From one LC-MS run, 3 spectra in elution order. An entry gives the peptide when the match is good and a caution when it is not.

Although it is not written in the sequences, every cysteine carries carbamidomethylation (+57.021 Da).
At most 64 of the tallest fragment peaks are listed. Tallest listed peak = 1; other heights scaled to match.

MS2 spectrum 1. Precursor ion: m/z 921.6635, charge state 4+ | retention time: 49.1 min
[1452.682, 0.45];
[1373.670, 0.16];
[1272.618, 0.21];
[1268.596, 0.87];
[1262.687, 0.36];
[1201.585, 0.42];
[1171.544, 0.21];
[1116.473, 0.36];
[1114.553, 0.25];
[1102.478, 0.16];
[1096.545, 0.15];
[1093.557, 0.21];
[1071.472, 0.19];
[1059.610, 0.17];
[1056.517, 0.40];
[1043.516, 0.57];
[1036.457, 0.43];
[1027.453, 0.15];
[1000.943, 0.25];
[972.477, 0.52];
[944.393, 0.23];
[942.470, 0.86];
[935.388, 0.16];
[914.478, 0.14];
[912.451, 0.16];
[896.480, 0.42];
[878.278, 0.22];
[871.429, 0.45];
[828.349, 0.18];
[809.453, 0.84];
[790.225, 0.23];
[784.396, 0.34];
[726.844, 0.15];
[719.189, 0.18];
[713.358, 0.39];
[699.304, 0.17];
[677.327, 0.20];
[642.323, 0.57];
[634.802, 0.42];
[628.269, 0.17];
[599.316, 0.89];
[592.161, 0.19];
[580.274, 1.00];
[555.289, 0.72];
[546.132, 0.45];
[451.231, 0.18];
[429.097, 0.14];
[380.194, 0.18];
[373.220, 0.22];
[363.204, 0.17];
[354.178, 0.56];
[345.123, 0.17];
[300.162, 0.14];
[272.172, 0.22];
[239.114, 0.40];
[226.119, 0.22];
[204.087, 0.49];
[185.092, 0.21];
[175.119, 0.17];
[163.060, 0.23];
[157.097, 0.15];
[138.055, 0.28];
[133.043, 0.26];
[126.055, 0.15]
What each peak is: 175.119: y1; 272.172: y2; 373.220: y3; 599.316: y5; 300.162: y5^2+; 809.453: y7; 896.480: y8; 1056.517: y9; 239.114: b2; 628.269: b7; 699.304: b8; 828.349: b9; 944.393: b20^2+; 1000.943: b21^2+; 1036.457: b22^2+; 1116.473: b23^2+; 935.388: b20-H2O^2+; 1027.453: b22-H2O^2+; 226.119: int PAG; 345.123: int CPS; 133.043: imm(C(cam))
Call: HTSSSGAAEGASCSERPAGSLACPSPNCSPLPETPR as its M+1 isotope
Confidence: 90%

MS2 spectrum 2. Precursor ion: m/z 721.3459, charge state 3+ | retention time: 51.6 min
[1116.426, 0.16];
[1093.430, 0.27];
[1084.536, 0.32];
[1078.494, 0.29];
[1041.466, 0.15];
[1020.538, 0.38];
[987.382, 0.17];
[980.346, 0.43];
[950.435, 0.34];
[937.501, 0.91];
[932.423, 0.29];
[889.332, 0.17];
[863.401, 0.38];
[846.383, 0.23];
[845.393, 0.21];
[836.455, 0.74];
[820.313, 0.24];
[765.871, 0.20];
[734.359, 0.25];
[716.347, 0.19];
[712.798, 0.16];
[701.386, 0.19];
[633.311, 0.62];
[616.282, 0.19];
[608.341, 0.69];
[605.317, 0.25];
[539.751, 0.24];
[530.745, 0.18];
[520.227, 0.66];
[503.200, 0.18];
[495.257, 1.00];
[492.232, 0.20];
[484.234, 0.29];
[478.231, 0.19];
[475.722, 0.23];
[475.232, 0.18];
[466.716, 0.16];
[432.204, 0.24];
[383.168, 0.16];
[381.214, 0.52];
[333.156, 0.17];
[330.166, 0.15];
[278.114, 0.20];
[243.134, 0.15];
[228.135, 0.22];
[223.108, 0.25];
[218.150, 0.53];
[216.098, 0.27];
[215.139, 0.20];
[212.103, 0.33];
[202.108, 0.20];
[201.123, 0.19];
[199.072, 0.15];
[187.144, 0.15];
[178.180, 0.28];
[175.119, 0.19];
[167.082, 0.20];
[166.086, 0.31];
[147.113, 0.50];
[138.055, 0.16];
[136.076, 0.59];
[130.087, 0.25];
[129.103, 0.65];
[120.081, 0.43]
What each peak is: 175.119: y1; 492.232: y4; 605.317: y5; 734.359: y6; 475.232: y8^2+; 1078.494: y9; 539.751: y9^2+; 1084.536: b10; 716.347: y6-H2O; 932.423: y8-NH3; 466.716: y8-NH3^2+; 530.745: y9-H2O^2+; 846.383: y15-H2O^2+
Call: LIPEEENTASENTEITSER
Confidence: 90%
Precursor error: +6.3 ppm | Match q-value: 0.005

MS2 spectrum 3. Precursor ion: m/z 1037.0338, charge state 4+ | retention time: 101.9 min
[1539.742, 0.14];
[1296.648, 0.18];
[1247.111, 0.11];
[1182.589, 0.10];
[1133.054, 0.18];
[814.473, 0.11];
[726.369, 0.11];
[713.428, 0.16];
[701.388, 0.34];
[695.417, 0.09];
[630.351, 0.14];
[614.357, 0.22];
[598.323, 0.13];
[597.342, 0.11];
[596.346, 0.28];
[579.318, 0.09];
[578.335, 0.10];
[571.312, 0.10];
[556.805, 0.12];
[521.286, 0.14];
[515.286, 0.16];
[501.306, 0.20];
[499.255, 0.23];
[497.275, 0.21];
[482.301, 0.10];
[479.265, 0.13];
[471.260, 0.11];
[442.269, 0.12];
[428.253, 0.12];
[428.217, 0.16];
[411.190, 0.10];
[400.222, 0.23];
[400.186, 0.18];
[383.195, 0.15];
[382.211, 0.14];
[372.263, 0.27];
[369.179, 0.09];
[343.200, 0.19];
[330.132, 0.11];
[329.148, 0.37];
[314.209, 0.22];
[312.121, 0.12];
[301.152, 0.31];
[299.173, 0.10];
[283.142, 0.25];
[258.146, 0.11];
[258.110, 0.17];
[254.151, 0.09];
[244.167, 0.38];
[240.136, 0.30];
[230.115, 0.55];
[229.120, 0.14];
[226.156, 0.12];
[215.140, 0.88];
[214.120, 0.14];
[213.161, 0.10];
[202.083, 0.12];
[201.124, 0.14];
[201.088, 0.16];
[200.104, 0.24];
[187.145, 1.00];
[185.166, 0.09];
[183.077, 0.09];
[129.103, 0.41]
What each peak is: 244.167: y2; 501.306: y5; 240.136: b3; 382.211: b5; 479.265: b6; 129.103: y1-H2O; 226.156: y2-H2O
Call: AAPAAPANLEAFSNLCLDDKKAAVAEPMPPEPSGLVASVPK as its M+1 isotope
Confidence: 30%

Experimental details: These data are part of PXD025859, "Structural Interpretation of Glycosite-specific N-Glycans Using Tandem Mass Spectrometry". The study develops StrucGP, an algorithm for interpreting site-specific N-glycan structures on intact glycopeptides from tandem mass spectra. Intact glycopeptides from mouse brain, Drosophila cells and a mixture of four standard glycoproteins were analysed, using different combinations of desalting and enrichment columns and exoglycosidase digestions (sialidase, fucosidase, hexosaminidase, galactosidase) to validate the structure assignments. Recorded for this sample: organism: Mus musculus; material: brain; treatment: hexosaminidase. Cleavage enzyme: trypsin. Spectra from Orbitrap Fusion Lumos, fragmentation method HCD.